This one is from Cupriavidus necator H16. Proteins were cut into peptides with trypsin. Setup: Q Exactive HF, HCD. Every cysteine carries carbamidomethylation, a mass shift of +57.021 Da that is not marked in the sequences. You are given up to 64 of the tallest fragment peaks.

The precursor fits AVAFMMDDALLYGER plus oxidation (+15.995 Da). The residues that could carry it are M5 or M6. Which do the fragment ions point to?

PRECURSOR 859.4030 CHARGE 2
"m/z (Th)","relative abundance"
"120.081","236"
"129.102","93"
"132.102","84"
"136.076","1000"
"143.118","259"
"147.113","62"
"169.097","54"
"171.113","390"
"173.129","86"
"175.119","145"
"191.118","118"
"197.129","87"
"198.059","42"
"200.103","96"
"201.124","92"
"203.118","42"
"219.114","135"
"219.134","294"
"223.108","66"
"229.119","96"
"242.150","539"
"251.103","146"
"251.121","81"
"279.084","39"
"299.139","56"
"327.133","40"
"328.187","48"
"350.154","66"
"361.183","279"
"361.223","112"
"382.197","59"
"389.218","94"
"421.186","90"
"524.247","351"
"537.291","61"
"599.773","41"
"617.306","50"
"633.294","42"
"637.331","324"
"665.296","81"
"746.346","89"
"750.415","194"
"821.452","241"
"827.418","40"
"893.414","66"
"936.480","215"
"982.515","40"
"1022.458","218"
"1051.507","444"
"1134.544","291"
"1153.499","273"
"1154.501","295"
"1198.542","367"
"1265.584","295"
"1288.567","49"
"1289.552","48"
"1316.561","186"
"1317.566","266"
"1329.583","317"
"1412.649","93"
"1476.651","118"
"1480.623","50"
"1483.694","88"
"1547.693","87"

The modification sits at M6, so the peptide is AVAFMM(ox)DDALLYGER. Placement on M6 fits y10++ at 599.773 and y10 at 1198.542; placement on M5 does not.

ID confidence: secure, 99%
Fragment ions: immonium Y 136.076, b3 242.150, y9 1051.507, b2 171.113, y10 1198.542, y4 524.247, y5 637.331, y11 1329.583, y11-CH4SO 1265.584, y10-CH4SO 1134.544, y3 361.183, a2 143.118, y7 821.452, immonium F 120.081, y8 936.480, y6 750.415, y1 175.119, int AF 219.114, int AF-CO 191.118, y12 1476.651, a4 361.223, b4 389.218, y12-CH4SO 1412.649, y13-CH4SO 1483.694, y13 1547.693, y11++ 665.296, int AFM 350.154, y11-CH4SO++ 633.294, y10++ 599.773, int MM(ox) 279.084